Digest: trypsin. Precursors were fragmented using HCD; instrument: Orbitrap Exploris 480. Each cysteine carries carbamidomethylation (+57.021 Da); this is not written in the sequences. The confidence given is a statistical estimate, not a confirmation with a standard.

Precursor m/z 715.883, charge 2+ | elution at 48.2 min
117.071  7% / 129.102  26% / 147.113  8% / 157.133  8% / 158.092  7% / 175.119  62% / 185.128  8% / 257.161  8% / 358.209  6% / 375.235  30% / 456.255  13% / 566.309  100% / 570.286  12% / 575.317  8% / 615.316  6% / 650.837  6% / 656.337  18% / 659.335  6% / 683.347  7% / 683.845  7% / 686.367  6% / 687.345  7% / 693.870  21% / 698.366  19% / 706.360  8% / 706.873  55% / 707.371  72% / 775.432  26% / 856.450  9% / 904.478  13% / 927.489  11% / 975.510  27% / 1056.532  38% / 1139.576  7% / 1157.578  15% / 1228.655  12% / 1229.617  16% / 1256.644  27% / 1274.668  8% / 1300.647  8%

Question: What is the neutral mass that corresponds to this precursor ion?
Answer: Taking the proton mass 1.00728 off the m/z and then multiplying by 2 gives 1429.751 Da.

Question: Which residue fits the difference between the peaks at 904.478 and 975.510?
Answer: The match is alanine (A): gap 71.032, residue mass 71.037.

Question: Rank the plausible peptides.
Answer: IADRAESLAETVR - near certain

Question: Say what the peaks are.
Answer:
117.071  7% [unknown] / 129.102  26% [unknown] / 147.113  8% [unknown] / 157.133  8% [a2] / 158.092  7% [y1-NH3] / 175.119  62% [y1] / 185.128  8% [b2] / 257.161  8% [y2-NH3] / 358.209  6% [y3-NH3] / 375.235  30% [y3] / 456.255  13% [b4] / 566.309  100% [y10^2] / 570.286  12% [b11-H2O^2] / 575.317  8% [y5] / 615.316  6% [unknown] / 650.837  6% [unknown] / 656.337  18% [b6] / 659.335  6% [y12^2] / 683.347  7% [unknown] / 683.845  7% [unknown] / 686.367  6% [unknown] / 687.345  7% [unknown] / 693.870  21% [unknown] / 698.366  19% [unknown] / 706.360  8% [unknown] / 706.873  55% [precursor-H2O^2] / 707.371  72% [precursor-NH3^2] / 775.432  26% [y7] / 856.450  9% [b8] / 904.478  13% [y8] / 927.489  11% [b9] / 975.510  27% [y9] / 1056.532  38% [b10] / 1139.576  7% [b11-H2O] / 1157.578  15% [b11] / 1228.655  12% [a12] / 1229.617  16% [y11-NH3] / 1256.644  27% [b12] / 1274.668  8% [unknown] / 1300.647  8% [y12-NH3]

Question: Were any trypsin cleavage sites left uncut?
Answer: Yes: after R4 (1 in all).

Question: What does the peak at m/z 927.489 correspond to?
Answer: Peak at m/z 927.489, assigned b9: the first 9 residues (IADRAESLA), charge 1+.

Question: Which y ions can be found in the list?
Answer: y1, y3, y5, y7, y8, y9, y10 and y12.

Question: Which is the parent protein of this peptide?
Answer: YtxH domain-containing protein (GAN59_09770, A0A6I0SI10, Bacteroides thetaiotaomicron), residues 45 to 57; the same sequence is also encoded elsewhere (other genes: 1).